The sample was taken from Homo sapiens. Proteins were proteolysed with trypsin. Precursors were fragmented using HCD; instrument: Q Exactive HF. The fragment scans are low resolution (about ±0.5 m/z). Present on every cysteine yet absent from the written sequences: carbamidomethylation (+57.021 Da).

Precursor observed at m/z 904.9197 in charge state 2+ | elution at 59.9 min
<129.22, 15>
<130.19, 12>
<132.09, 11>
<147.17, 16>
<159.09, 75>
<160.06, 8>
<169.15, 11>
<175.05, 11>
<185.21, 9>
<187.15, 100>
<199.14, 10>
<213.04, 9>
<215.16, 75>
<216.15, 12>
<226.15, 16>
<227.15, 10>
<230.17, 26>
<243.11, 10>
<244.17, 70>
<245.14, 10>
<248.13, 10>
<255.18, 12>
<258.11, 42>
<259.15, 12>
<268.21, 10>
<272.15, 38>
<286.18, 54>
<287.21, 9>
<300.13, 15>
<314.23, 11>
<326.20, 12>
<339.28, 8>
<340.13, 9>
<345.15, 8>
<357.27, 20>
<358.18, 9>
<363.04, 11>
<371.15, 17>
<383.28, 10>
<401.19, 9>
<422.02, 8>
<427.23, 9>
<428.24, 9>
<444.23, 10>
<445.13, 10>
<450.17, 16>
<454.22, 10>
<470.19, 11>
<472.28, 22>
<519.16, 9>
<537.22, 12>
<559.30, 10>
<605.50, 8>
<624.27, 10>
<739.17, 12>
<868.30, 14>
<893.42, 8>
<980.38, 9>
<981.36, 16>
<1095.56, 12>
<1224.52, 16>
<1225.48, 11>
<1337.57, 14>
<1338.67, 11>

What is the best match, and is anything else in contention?
1. TLAWLEDSSSCSDIPK (near certain, 99%)

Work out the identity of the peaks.
147.17 y1; 244.17 y2; 357.27 y3; 559.30 y5; 893.42 y8; 980.38 y9; 1095.56 y10; 1224.52 y11; 215.16 b2; 286.18 b3; 226.15 y2-H2O; 339.28 y3-H2O; 268.21 b3-H2O; 454.22 b4-H2O; 187.15 a2; 258.11 a3; 444.23 a4; 472.28 b4 or y4; 1337.57 y12 or b12; 159.09 Imm-W; 1225.48 y11 isotope

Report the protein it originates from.
Dual E2 ubiquitin-conjugating enzyme/E3 ubiquitin-protein ligase BIRC6 (BIRC6, Q9NR09), residues 453 to 468.